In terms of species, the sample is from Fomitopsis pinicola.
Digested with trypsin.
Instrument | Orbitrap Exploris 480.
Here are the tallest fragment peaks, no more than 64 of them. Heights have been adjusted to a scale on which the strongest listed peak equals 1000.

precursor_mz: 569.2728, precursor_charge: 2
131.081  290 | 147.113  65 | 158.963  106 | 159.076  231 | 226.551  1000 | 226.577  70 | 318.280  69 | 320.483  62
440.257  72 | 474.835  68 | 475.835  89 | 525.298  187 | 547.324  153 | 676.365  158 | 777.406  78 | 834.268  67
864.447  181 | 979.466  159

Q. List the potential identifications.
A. SADSTETLSAR - almost certain, 99%

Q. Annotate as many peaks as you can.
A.
  547.324 y5
  676.365 y6 +E
  777.406 y7 +T
  864.447 y8 +S
  979.466 y9 +D
  159.076 b2 +SA
  131.081 a2

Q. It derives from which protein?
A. Uncharacterized protein (FOMPIDRAFT_1162029, S8FS82, Fomitopsis schrenkii), residues 507 to 517.

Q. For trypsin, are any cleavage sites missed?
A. None were missed.

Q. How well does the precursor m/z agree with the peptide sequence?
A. m/z (calc) = 569.2727; error = +0.1 ppm.

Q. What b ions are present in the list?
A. b2.